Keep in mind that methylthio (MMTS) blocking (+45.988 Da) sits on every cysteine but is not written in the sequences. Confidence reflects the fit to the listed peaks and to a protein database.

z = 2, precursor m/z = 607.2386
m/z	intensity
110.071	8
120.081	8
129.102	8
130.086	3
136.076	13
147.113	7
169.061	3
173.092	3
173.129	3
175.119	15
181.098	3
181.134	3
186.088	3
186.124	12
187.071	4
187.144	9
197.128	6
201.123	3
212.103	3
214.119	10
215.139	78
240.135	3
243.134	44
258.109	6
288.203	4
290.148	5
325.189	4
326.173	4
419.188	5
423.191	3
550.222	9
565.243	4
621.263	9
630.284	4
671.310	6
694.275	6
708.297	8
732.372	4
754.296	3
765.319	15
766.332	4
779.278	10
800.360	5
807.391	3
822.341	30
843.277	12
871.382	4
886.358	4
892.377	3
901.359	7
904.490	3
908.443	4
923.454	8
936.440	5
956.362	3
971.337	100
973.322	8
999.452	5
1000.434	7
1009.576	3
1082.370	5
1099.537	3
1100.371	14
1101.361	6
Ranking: {"LECGGSAMEDR": "99%"}
Molecular formula: C45H76N14O19S3
Precursor error: +4.4 ppm
Bond coverage: 9 of 10
Source protein: Retinaldehyde dehydrogenase 3 (Aldh1a3, Q8K4D8)
Protein positions: 379-389
Taxon: Rattus norvegicus
Neutral mass: 1212.463 Da
Stretches of unproven order: A7-M8
Ions assigned: 971.337 [y9] | 215.139 [a2] | 243.134 [b2] | 822.341 [y8] | 175.119 [y1] | 765.319 [y7] | 1100.371 [y10] | 621.263 [y5] | 708.297 [y6] | 290.148 [y2] | 419.188 [y3] | 1082.370 [y10-H2O]

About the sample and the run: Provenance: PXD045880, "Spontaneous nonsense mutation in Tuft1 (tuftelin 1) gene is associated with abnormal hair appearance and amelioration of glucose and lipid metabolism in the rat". Sample organism: Rattus norvegicus. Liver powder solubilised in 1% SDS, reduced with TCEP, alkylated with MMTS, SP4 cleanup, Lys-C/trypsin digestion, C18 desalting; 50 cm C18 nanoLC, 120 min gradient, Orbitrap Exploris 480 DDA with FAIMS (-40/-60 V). Sample conditions: strain: BXH6 recombinant inbred; material: liver; genotype: wild type. The protein sample was treated with trypsin for digestion. Instrument used: Orbitrap Exploris 480. Fragmentation used: HCD.